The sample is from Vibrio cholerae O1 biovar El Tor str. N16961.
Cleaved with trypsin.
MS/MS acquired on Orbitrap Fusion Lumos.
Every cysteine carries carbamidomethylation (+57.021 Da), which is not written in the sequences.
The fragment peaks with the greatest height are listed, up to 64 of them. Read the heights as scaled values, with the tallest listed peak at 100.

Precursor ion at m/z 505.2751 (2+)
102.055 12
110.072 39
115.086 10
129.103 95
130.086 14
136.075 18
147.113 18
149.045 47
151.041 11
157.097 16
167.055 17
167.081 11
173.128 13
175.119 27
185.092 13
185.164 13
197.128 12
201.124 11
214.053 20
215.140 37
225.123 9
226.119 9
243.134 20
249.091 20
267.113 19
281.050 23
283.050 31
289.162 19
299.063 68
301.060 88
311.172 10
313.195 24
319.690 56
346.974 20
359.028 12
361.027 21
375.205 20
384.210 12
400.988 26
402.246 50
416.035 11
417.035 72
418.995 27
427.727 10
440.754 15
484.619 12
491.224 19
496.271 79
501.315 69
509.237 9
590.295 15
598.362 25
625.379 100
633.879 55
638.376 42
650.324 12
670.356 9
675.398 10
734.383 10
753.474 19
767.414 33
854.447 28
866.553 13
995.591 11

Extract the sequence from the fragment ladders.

A neutral mass of 1008.536 Da follows from the precursor at m/z 505.2751 with charge 2+.

y-ion series, C-terminus onward, starting at 19.018 (water plus a proton):
y1 175.119: +156.101 = R
y2 289.162: +114.043 = N
y3 402.246: +113.084 = L/I
y4 501.315: +99.069 = V
y5 638.376: +137.061 = H
y6 767.414: +129.038 = E
Going from the last y ion to the whole peptide (MH+): 242.13 = tentatively E + L/I, or K + N, order unknown

b ladder, read from the N-terminal end, beginning with a proton (1.007):
b2 243.134: +242.127 = tentatively E + L/I, or K + N, order unknown
b4 509.237: +266.103 = tentatively E + H, order unknown

What the steps support is [242.127]EHVLNR; they leave the rest open. L stands for leucine or isoleucine, which have the same mass.

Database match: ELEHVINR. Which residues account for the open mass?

EL accounts for the 242.127 gap (calc. 242.127).
Its calculated mass is 1008.535 Da, and the precursor gives 1008.536.

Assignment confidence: 0.99
Peak assignments: y1 = 175.119 | y2 = 289.162 | y3 = 402.246 | y4 = 501.315 | y5 = 638.376 | y5++ = 319.690 | y6 = 767.414 | y6++ = 384.210 | y7++ = 440.754 | b2 = 243.134 | b4 = 509.237 | y6-H2O++ = 375.205 | b2-H2O = 225.123 | b4-H2O = 491.224 | b5-H2O = 590.295 | a1 = 102.055 | a2 = 215.140 | prec-H2O++ = 496.271 | Imm-H = 110.072